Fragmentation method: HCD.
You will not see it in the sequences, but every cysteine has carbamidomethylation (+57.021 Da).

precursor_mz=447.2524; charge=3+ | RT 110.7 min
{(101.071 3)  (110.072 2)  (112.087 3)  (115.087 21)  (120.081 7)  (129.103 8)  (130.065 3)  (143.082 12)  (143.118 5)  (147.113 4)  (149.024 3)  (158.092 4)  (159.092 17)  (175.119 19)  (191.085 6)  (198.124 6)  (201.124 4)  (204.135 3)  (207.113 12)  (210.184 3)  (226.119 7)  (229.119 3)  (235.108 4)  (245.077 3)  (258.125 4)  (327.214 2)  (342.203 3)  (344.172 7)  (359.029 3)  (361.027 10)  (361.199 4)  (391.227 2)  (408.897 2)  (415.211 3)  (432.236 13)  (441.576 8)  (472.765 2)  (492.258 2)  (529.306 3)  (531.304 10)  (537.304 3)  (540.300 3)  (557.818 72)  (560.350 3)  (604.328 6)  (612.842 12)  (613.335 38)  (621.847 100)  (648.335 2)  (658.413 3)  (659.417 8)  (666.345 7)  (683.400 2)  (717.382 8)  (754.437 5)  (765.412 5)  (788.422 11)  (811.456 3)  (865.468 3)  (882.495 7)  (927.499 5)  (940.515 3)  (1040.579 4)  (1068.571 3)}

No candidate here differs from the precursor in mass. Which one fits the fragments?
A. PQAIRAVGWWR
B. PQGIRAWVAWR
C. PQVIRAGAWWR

Choice B (PQGIRAWVAWR). b and y ion matches: 5 for A, 11 for B and 5 for C.

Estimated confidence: 0.99
Explained peaks: 621.847 y10^2+, 557.818 y9^2+, 613.335 y10-NH3^2+, 175.119 y1, 159.092 immonium W, 432.236 y3, 788.422 y6, 531.304 y4, 441.576 precursor-NH3^3+, 717.382 y5, 226.119 b2, 344.172 y2-NH3, 198.124 a2, 927.499 y7-NH3, 158.092 y1-NH3, 1040.579 y8-NH3, 361.199 y2, 258.125 internal AW, 415.211 y3-NH3, 112.087 immonium R-NH3, 101.071 immonium Q, 529.306 y8^2+, 472.765 y7^2+, 327.214 internal GIR